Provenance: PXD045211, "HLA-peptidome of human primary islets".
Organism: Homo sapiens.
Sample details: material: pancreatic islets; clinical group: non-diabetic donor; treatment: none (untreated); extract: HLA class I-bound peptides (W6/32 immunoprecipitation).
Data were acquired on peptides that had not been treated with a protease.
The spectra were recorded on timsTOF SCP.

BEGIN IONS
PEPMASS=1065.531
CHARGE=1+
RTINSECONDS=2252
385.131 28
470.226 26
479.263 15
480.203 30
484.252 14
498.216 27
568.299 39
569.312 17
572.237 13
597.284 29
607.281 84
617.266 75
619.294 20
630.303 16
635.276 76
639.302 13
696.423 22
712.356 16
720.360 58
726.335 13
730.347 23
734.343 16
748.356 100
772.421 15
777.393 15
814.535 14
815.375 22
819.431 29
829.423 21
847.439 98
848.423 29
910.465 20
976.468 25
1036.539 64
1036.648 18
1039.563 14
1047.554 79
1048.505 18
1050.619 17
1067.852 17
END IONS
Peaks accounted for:
m/z 568.299: y5
m/z 712.356: y7 +GS
m/z 815.375: y8 +C
m/z 498.216: b5
m/z 635.276: b6 +H
m/z 748.356: b7 +L
m/z 847.439: b8 +V
m/z 976.468: b9 +E
m/z 910.465: y9-H2O
m/z 480.203: b5-H2O
m/z 617.266: b6-H2O
m/z 730.347: b7-H2O
m/z 829.423: b8-H2O
m/z 470.226: a5
m/z 607.281: a6
m/z 720.360: a7
m/z 819.431: a8
m/z 1048.505: p-NH3
m/z 385.131: internal-CGSH
m/z 479.263: internal-HLVE
m/z 569.312: y5 isotope
Leading candidate: HLCGSHLVEA
How sure: confident
Other possibilities: nothing close
Modifications: none
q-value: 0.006
Order not fixed by the main ion series: H1-L2, G4-S5